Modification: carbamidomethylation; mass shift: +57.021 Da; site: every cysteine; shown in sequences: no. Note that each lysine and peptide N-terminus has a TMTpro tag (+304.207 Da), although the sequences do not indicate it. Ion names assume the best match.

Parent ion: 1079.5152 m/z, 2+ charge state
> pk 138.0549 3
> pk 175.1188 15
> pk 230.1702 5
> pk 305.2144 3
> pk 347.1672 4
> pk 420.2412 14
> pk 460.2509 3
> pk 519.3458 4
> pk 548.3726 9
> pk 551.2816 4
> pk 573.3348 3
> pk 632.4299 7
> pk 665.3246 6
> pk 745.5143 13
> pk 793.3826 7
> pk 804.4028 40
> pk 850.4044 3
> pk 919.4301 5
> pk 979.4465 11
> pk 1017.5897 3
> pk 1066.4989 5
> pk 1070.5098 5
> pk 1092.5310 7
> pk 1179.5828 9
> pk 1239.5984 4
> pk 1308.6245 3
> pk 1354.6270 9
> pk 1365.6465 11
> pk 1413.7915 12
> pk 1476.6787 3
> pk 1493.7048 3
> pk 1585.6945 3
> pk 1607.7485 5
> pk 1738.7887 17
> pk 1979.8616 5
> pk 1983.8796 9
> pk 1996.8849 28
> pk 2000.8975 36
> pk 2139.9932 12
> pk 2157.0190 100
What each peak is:
  175.1188 y1 +R
  347.1672 y3 +GD
  460.2509 y4 +L
  573.3348 y5 +L
  804.4028 y7 +CA
  919.4301 y8 +D
  1066.4989 y9 +F
  1179.5828 y10 +L
  1308.6245 y11 +E
  1365.6465 y12 +G
  1493.7048 y13 +Q
  1607.7485 y14 +N
  1738.7887 y15 +M
  420.2412 b1 +D
  551.2816 b2 +M
  665.3246 b3 +N
  793.3826 b4 +Q
  850.4044 b5 +G
  979.4465 b6 +E
  1092.5310 b7 +L
  1239.5984 b8 +F
  1354.6270 b9 +D
  1585.6945 b11 +CA
  1476.6787 y13-NH3
  1070.5098 prec-H2O 2+
  305.2144 tag ion
Top hit: DMNQGELFDCALLGDR
Probability correct: 99%
Mods: only the fixed ones
Elemental formula: C84[13C]7H145N23[15N]2O31S2
Mass error: +0.1 ppm
Share of listed intensity explained: 45%
Species: Rattus norvegicus
Observed mass: 2157.016 Da
Order not fixed by the main ion series: C10-A11, G14-D15

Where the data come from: In terms of species, the sample is from Rattus norvegicus. The sample: material: hippocampus; time: young adult (8 weeks old at start); tmt mix: ethanol gavage and water gavage rats; fraction: 16. Proteolysis was carried out with trypsin. Acquired on Q Exactive HF.